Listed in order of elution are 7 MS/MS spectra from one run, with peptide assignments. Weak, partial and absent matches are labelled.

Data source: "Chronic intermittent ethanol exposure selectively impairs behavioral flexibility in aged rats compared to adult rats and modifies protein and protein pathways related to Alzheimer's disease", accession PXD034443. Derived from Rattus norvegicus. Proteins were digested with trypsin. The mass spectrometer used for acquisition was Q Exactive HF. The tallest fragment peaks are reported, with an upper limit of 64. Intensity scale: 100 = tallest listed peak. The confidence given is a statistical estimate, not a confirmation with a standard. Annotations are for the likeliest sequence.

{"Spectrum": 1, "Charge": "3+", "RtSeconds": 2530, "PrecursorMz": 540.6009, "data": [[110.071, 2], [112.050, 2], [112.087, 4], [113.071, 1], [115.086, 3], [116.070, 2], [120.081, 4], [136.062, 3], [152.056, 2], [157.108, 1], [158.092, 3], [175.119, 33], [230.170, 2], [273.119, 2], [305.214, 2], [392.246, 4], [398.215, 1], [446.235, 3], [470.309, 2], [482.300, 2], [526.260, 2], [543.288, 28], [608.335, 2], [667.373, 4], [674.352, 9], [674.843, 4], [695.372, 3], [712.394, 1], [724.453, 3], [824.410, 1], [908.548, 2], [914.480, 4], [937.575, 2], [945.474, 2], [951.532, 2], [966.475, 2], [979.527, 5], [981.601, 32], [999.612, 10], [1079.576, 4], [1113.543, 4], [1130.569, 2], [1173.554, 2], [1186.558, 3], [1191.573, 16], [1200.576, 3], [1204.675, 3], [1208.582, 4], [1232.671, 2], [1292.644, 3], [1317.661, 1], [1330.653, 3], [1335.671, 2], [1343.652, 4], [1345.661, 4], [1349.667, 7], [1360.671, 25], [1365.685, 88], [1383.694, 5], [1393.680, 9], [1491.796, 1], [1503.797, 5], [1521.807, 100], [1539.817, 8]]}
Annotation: 175.119 = y1, 446.235 = y4, 543.288 = y5, 914.480 = y8, 392.246 = b1, 1330.653 = b9, 157.108 = y1-H2O, 158.092 = y1-NH3, 273.119 = y2-NH3, 526.260 = y5-NH3, 1130.569 = y10-H3PO4, 608.335 = b3-H3PO4, 695.372 = b4-H3PO4, 979.527 = b6-H3PO4, 1232.671 = b9-H3PO4, 674.352 = b10-H3PO4^2+, 112.087 = imm R-NH3, 120.081 = imm F, 305.214 = tag ion
First choice: [+304.2071]-SFS[+79.9663]SQRPGVDR, highly likely; else [+304.2071]-SFSS[+79.9663]QRPGVDR, less likely
Calculated mass: 1618.7789 Da | Bond coverage: 6 of 10 | Protein match: Proline-rich coiled-coil 2C (Prrc2c, A0ABK0LXS5) | Measured neutral mass: 1618.781 Da | Stretches of unproven order: F2-S3, S4-R6, G8-V9

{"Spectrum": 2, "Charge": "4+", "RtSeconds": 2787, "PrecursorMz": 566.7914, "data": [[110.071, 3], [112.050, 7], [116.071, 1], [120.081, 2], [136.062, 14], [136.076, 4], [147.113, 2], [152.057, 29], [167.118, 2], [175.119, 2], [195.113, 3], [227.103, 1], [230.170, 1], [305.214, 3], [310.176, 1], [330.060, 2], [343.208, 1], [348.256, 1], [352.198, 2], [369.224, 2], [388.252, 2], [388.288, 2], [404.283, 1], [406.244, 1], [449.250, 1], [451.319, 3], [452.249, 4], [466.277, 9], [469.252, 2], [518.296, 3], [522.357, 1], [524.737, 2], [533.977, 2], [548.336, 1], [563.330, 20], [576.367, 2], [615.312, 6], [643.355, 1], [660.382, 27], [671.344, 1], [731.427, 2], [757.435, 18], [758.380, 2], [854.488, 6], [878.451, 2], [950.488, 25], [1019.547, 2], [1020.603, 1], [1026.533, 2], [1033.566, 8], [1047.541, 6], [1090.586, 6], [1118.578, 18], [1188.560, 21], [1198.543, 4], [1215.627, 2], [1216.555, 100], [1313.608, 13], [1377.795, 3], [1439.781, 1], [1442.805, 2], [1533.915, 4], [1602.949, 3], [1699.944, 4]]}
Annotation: 175.119 = y1, 369.224 = y3, 466.277 = y4, 563.330 = y5, 660.382 = y6, 757.435 = y7, 854.488 = y8, 524.737 = b5^2+, 1216.555 = b7, 1313.608 = b8, 352.198 = y3-NH3, 449.250 = y4-NH3, 643.355 = y6-NH3, 950.488 = b5-H3PO4, 1047.541 = b6-H3PO4, 1118.578 = b7-H3PO4, 1198.543 = b7-H2O, 1215.627 = b8-H3PO4, 1188.560 = a7, 167.118 = PP-CO internal, 195.113 = PP internal, 305.214 = tag ion
First choice: [+304.2071]-RRS[+79.9663]PS[+79.9663]PAPPPPPPPPPR, almost certain
Calculated mass: 2263.1353 Da | Bond coverage: 10 of 16 | Protein match: Serine and arginine repetitive matrix 1 (Srrm1, F7FND9) | Measured neutral mass: 2263.136 Da | Stretches of unproven order: R1-S5, P6-A7

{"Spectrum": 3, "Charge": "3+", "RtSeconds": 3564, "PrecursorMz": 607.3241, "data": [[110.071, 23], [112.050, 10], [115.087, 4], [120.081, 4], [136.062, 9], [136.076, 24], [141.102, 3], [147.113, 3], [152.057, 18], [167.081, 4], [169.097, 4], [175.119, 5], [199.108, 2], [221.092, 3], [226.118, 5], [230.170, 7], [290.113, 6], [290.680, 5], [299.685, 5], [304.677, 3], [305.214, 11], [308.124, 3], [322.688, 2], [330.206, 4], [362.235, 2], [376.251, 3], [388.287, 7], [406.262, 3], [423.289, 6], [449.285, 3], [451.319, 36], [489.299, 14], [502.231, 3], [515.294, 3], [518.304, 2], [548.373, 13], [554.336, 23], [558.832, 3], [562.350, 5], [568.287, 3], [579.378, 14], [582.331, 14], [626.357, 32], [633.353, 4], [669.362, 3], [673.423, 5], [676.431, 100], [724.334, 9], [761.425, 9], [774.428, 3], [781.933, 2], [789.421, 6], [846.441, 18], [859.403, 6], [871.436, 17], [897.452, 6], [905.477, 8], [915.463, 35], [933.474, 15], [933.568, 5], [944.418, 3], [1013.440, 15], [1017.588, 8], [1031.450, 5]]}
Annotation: 451.319 = y1, 579.378 = y2, 676.431 = y3, 933.568 = y6, 406.262 = b1, 724.334 = b3, 944.418 = b5, 1031.450 = b6, 562.350 = y2-NH3, 330.206 = y3-NH3^2+, 489.299 = b2-H3PO4, 626.357 = b3-H3PO4, 789.421 = b4-H3PO4, 846.441 = b5-H3PO4, 933.474 = b6-H3PO4, 1013.440 = b6-H2O, 221.092 = YG internal, 226.118 = PQ internal, 290.113 = YGS-H2O internal, 308.124 = YGS internal, 110.071 = imm H, 136.076 = imm Y, 305.214 = tag ion
First choice: [+304.2071]-TT[+79.9663]HYGSLPQK[+304.2071], almost certain
Calculated mass: 1818.9526 Da | Bond coverage: 8 of 9 | Protein match: Myelin basic protein (Mbp, P02688) | Measured neutral mass: 1818.950 Da | Stretches of unproven order: T2-H3

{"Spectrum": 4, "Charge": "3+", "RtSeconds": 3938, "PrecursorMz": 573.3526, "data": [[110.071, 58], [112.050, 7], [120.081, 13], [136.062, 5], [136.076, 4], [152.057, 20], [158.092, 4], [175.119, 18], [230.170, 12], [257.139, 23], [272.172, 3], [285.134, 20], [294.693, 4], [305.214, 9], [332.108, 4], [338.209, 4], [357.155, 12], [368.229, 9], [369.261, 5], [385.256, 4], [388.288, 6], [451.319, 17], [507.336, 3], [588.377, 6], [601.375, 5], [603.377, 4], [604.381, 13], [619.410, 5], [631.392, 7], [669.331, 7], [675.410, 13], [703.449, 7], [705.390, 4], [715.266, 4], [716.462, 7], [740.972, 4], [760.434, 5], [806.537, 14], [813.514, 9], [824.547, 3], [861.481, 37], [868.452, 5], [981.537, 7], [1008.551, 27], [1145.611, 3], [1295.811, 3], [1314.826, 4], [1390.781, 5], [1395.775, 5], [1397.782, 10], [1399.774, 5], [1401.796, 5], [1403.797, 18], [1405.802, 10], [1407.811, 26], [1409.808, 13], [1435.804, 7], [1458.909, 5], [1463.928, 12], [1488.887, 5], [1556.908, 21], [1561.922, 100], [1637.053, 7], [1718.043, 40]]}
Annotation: 175.119 = y1, 705.390 = y7, 868.452 = y8, 981.537 = y9, 369.261 = b1^2+, 507.336 = b3^2+, 601.375 = b5^2+, 1314.826 = b6, 158.092 = y1-NH3, 1718.043 = parent, 136.076 = imm Y, 305.214 = tag ion
First choice: [+304.2071]-K[+304.2071]IYSTLAGTR, highly likely
Calculated mass: 1717.0384 Da | Bond coverage: 6 of 9 | Measured neutral mass: 1717.036 Da | Stretches of unproven order: S4-T5, A7-T9

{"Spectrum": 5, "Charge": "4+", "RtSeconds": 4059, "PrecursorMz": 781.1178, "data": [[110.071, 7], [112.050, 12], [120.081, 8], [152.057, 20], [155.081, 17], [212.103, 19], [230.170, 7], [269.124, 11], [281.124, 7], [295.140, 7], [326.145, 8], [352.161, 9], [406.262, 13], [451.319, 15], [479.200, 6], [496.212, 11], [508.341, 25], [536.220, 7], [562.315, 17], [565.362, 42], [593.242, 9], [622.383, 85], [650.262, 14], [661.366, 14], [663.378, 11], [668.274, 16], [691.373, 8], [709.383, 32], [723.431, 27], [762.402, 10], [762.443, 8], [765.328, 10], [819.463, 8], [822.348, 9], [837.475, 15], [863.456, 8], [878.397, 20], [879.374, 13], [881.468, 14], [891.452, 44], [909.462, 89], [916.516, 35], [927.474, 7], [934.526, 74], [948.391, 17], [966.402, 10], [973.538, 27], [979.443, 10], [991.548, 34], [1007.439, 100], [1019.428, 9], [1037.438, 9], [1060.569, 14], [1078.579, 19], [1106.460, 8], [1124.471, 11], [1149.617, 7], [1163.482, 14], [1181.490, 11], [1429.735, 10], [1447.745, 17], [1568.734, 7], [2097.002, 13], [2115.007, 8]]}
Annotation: 451.319 = y1, 508.341 = y2, 565.362 = y3, 622.383 = y4, 723.431 = y5, 837.475 = y7, 934.526 = y8, 991.548 = y9, 1078.579 = y10, 1149.617 = y11, 1447.745 = y15, 2115.007 = y26, 406.262 = b1, 878.397 = b5, 1007.439 = b6, 762.443 = y6-H2O, 819.463 = y7-H2O, 916.516 = y8-H2O, 973.538 = y9-H2O, 1060.569 = y10-H2O, 1429.735 = y15-H2O, 2097.002 = y26-H2O, 562.315 = b3-H3PO4, 709.383 = b4-H3PO4, 909.462 = b6-H3PO4, 979.443 = a6, 155.081 = PG internal, 212.103 = PGG internal, 269.124 = PGGG internal, 326.145 = PGGGG internal, 120.081 = imm F
First choice: [+304.2071]-TSS[+79.9663]FAEPGGGGGGGGGGPGGSASGPGGTGGGK[+304.2071], about even; else [+304.2071]-TS[+79.9663]SFAEPGGGGGGGGGGPGGSASGPGGTGGGK[+304.2071], about even
Protein match: Glycogen synthase kinase-3 alpha (Gsk3a, P18265) | Measured neutral mass: 3120.442 Da

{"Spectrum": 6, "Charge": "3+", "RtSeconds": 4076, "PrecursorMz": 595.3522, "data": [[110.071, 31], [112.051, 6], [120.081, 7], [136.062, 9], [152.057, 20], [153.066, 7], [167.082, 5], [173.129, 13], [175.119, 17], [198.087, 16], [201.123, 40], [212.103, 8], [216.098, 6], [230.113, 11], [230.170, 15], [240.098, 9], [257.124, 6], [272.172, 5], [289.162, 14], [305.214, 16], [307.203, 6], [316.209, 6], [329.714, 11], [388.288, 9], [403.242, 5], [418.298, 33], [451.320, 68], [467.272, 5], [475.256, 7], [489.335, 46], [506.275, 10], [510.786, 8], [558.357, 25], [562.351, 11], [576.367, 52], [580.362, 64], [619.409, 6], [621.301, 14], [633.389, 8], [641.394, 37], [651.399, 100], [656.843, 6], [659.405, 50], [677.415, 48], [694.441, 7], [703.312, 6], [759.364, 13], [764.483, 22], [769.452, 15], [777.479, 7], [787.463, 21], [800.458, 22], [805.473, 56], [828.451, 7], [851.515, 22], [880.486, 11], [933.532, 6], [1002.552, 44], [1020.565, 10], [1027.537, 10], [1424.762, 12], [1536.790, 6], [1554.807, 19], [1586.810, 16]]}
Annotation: 451.320 = y1, 580.362 = y2, 651.399 = y3, 764.483 = y4, 851.515 = y5, 418.298 = b1, 489.335 = b2, 576.367 = b3, 677.415 = b4, 805.473 = b5, 933.532 = b6, 1020.565 = b7, 562.351 = y2-H2O, 633.389 = y3-H2O, 558.357 = b3-H2O, 659.405 = b4-H2O, 787.463 = b5-H2O, 1002.552 = b7-H2O, 777.479 = a5, 173.129 = SL-CO internal, 198.087 = QS-H2O internal, 201.123 = SL internal, 212.103 = TQ-H2O internal, 216.098 = QS internal, 230.113 = TQ internal, 257.124 = QQ internal, 305.214 = tag ion
First choice: [+304.2071]-LASTQQSLAEK[+304.2071], almost certain
Calculated mass: 1783.0337 Da | Bond coverage: 10 of 10 | Protein match: ERC protein 2 (Erc2, Q8K3M6) | Measured neutral mass: 1783.035 Da | Stretches of unproven order: none

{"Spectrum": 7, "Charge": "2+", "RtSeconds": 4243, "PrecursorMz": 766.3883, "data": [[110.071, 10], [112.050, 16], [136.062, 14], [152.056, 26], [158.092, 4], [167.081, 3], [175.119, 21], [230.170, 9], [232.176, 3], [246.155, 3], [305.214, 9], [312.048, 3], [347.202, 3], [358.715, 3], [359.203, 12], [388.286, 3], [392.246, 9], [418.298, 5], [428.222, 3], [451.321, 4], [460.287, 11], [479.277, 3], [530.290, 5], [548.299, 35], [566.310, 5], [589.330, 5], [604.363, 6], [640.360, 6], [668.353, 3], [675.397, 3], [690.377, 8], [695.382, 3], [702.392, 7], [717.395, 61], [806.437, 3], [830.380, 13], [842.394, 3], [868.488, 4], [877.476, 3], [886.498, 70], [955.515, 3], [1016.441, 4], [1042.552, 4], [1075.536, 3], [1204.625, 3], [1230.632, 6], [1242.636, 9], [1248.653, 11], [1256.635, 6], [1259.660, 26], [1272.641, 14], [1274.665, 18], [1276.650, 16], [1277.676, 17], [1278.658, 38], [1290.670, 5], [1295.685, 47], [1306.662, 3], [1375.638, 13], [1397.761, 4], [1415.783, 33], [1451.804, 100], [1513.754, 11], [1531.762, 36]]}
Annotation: 175.119 = y1, 246.155 = y2, 347.202 = y3, 460.287 = y4, 589.330 = y5, 690.377 = y6, 886.498 = y8, 392.246 = b1, 479.277 = b2, 842.394 = b5, 158.092 = y1-NH3, 868.488 = y8-H2O, 955.515 = y9-H3PO4, 1042.552 = y10-H3PO4, 548.299 = b3-H3PO4, 717.395 = parent-H3PO4^2+, 1531.762 = parent, 305.214 = tag ion
First choice: [+304.2071]-SSS[+79.9663]PVTELTAR, almost certain
Calculated mass: 1530.7615 Da | Bond coverage: 9 of 10 | Protein match: Serine/arginine repetitive matrix 2 (Srrm2, A0A8I6A2Y2) | Measured neutral mass: 1530.762 Da | Stretches of unproven order: P4-V5